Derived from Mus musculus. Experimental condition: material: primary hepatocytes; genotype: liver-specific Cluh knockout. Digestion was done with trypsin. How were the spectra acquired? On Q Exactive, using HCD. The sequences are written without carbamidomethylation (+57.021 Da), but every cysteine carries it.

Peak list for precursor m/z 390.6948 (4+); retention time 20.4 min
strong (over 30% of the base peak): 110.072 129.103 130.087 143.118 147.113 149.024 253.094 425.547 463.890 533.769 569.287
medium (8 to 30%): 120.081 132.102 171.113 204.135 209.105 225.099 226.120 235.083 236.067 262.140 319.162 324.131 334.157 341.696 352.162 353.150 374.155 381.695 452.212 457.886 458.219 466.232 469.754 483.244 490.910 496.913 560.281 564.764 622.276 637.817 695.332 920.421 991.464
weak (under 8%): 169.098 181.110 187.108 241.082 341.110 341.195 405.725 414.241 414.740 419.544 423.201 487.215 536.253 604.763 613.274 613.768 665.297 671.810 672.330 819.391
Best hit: AVDHATNRTQFGDK
Confidence: very high
Monoisotopic mass: 1558.7488 Da; Precursor error: +0.8 ppm; Explained intensity: 66%; Bond coverage: 11 of 13; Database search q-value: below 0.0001; Protein match: Very long-chain specific acyl-CoA dehydrogenase, mitochondrial (Acadvl, P50544); Residues: 360-373; Protein's organism: Mus musculus; Measured neutral mass: 1558.750 Da
Assignments: 147.113 -> y1+; 262.140 -> y2+; 319.162 -> y3+; 466.232 -> y4+; 695.332 -> y6+; 483.244 -> y8++; 533.769 -> y9++; 569.287 -> y10++; 637.817 -> y11++; 425.547 -> y11+++; 463.890 -> y12+++; 496.913 -> y13+++; 171.113 -> b2+; 423.201 -> b4+; 129.103 -> y1-H2O+; 130.087 -> y1-NH3+; 560.281 -> y10-H2O++; 143.118 -> a2+; 181.110 -> HA-CO internal; 209.105 -> HA internal; 225.099 -> DH-CO internal; 253.094 -> DH internal; 324.131 -> DHA internal; 352.162 -> VDH internal; 110.072 -> immonium H; 120.081 -> immonium F